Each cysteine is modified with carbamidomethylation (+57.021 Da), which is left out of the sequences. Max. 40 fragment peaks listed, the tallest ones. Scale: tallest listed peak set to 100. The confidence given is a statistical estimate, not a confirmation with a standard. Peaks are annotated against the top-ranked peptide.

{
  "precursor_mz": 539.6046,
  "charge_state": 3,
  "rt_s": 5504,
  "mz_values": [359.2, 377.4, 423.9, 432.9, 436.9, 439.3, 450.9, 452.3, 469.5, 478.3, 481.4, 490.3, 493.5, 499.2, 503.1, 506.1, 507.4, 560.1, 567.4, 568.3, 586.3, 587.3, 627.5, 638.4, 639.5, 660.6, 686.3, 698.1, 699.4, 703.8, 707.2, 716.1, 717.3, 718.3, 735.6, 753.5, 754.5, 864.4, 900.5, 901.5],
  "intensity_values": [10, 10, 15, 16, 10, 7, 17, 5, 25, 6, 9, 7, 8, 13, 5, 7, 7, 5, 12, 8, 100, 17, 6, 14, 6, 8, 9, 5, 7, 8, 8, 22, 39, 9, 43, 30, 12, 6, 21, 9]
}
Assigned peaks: 586.3 [y5]; 735.6 [b13++]; 717.3 [y6]; 753.5 [b7]; 716.1 [y12++]; 900.5 [b8]; 450.9 [b8++]; 587.3 [y5 isotope]; 432.9 [y7++]; 423.9 [y7-H2O++]; 638.4 [b6]; 499.2 [y4]; 754.5 [b7 isotope]; 377.4 [b7++]; 359.2 [y6++]; 901.5 [b8 isotope]; 718.3 [y6 isotope]; 481.4 [y8-H2O++]; 490.3 [y8++]; 699.4 [y6-H2O]; 864.4 [y7]; 639.5 [b6 isotope]; 560.1 [b10++]
ID: SVKPIIDFMSDHVE
Confidence: 0.99
Modifications: none
Formula: C72H113N17O23S
Error: +0.2 ppm
Cleavages seen: 7 of 13
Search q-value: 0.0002
Species: Schizosaccharomyces pombe
Measured neutral mass: 1615.792 Da
Stretches of unproven order: S1-V2, K3-I6, D11-V13

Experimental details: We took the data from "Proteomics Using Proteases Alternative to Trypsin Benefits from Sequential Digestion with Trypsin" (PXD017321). Organism(s): Schizosaccharomyces pombe OY26. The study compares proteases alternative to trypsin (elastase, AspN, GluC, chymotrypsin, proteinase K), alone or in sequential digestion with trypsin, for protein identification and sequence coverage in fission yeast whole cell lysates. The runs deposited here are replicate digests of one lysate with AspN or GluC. The sample: strain: oy26; material: whole cell lysate; extract: in-gel digest with GluC. Protease: Glu-C. Measured on LTQ Orbitrap Elite (CID). Fragment masses are of low resolution, good to about 0.5 m/z.